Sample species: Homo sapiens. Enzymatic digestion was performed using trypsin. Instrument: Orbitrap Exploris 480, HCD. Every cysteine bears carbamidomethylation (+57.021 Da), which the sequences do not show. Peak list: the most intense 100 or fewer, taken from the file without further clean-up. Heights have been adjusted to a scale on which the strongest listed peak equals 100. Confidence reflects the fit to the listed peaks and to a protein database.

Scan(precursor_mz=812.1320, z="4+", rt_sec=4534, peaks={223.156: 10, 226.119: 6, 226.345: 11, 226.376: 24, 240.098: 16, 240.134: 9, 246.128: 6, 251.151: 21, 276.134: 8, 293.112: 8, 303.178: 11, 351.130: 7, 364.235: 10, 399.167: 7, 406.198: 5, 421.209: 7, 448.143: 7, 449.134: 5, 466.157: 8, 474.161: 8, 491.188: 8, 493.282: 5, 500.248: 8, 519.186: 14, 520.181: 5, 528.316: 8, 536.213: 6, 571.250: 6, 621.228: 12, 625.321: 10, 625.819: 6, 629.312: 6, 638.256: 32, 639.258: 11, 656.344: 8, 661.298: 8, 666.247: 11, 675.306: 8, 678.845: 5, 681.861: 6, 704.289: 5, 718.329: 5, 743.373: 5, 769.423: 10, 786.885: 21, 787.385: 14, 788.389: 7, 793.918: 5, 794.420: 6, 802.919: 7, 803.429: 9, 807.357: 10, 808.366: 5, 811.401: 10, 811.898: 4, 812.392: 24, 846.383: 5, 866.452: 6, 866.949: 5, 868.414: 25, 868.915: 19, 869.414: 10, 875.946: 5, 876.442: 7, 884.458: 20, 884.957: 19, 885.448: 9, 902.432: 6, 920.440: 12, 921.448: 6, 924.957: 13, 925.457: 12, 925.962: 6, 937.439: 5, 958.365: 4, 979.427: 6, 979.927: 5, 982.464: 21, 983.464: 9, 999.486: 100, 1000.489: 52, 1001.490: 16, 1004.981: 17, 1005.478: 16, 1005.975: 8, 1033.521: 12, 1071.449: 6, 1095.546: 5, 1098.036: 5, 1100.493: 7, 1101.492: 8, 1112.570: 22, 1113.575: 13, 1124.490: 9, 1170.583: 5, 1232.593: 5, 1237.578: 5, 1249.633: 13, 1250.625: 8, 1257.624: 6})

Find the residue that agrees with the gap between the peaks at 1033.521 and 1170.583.
With a residue mass of 137.059, histidine (H) matches the gap of 137.062.

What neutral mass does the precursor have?
It is 3244.499 Da, since (m/z − 1.00728) × 4 gives that value.

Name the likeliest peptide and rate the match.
{"EKYPQTFDDICLYSEVSHLLSHCTFR": "99%"}

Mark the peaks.
y14^2+ 868.414 | y13^2+ 786.885 | y14^2+ isotope 868.915 | y16^2+ 1004.981 | y16^2+ isotope 1005.478 | y13^2+ isotope 787.385 | y15^2+ 924.957 | y7 920.440 | y8 1033.521 | y15^2+ isotope 925.457 | y6 807.357 | int(HLL) 364.235 | y14^2+ 2nd isotope 869.414 | b9 1124.490 | b2-H2O 240.134 | y16^2+ 2nd isotope 1005.975 | b4-H2O 500.248 | b3 421.209 | y7-H2O 902.432 | y10 1257.624 | y15^2+ 2nd isotope 925.962 | y10^2+ 629.312 | y7 isotope 921.448 | int(PQTFDD) 704.289 | y12^2+ 743.373 | b10 1237.578 | y11^2+ 678.845 | y6 isotope 808.366 | y9 1170.583

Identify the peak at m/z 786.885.
Peak at m/z 786.885, assigned y13^2+: the last 13 residues (SEVSHLLSHCTFR), charge 2+.